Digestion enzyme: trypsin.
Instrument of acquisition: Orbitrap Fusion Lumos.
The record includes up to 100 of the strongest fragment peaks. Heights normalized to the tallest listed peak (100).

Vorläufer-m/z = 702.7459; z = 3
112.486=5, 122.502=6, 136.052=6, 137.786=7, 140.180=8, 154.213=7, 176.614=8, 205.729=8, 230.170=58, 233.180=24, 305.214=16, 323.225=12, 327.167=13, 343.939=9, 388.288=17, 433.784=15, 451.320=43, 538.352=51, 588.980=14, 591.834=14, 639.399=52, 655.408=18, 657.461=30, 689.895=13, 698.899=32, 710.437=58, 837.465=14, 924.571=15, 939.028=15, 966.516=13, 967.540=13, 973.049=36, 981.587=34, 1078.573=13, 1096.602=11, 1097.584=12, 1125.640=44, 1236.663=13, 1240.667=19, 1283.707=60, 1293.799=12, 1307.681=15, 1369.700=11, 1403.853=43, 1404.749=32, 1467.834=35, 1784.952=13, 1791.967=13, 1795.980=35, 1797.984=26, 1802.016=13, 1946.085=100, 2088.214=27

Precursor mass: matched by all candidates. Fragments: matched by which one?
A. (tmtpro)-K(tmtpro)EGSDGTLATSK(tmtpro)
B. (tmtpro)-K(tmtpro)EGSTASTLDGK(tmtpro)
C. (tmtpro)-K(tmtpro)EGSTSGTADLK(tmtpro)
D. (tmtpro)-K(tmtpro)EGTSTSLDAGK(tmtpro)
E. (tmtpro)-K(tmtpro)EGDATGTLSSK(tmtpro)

A.

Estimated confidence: 99%
Ions assigned: 451.320 y1, 538.352 y2, 639.399 y3, 710.437 y4, 924.571 y6, 981.587 y7, 1240.667 y10, 1369.700 y11, 433.784 b2++, 1125.640 b5, 591.834 b6++, 1283.707 b7, 698.899 b8++, 1467.834 b9, 689.895 b8-H2O++, 305.214 whole tag